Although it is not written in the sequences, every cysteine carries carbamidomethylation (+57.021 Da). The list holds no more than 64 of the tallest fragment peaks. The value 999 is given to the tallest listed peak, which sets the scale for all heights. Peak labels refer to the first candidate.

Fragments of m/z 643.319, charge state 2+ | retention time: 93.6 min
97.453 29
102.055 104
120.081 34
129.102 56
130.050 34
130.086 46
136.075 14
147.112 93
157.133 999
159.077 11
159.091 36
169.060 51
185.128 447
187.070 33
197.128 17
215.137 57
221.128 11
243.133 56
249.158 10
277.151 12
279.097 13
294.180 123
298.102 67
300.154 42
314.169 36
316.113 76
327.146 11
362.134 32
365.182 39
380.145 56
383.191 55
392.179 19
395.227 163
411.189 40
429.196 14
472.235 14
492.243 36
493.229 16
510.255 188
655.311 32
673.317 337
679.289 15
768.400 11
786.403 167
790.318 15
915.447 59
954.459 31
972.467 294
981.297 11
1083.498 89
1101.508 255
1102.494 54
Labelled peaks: 147.112 is y1 | 294.180 is y2 | 395.227 is y3 | 510.255 is y4 | 673.317 is y5 | 786.403 is y6 | 915.447 is y7 | 972.467 is y8 | 1101.508 is y9 | 185.128 is b2 | 314.169 is b3 | 129.102 is y1-H2O | 130.086 is y1-NH3 | 277.151 is y2-NH3 | 492.243 is y4-H2O | 493.229 is y4-NH3 | 655.311 is y5-H2O | 954.459 is y8-H2O | 1083.498 is y9-H2O | 157.133 is a2 | 159.077 is int. EG-CO | 169.060 is int. EG-H2O | 187.070 is int. EG | 215.137 is int. LE-CO | 243.133 is int. LE | 279.097 is int. YD | 298.102 is int. EGE-H2O | 300.154 is int. LEG | 316.113 is int. EGE | 362.134 is int. YDT-H2O | 380.145 is int. YDT | 392.179 is int. IYD | 429.196 is int. LEGE | 102.055 is imm. E | 120.081 is imm. F | 136.075 is imm. Y
Putative peptide: ALEGEIYDTFK
Estimated confidence: near certain
Mods: none | Monoisotopic mass: 1284.6238 Da | Stretches of unproven order: A1-L2

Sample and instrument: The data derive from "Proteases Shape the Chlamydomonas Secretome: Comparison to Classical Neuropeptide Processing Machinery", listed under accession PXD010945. Species sampled: Chlamydomonas reinhardtii. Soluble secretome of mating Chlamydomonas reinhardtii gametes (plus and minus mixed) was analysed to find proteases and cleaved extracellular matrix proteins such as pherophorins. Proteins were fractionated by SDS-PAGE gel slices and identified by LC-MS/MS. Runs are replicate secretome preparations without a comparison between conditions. Recorded for this sample: material: soluble secretome of mating gametes; extract: SDS-PAGE gel slice, tryptic digest. The sample was digested using trypsin. Spectra from Orbitrap Fusion.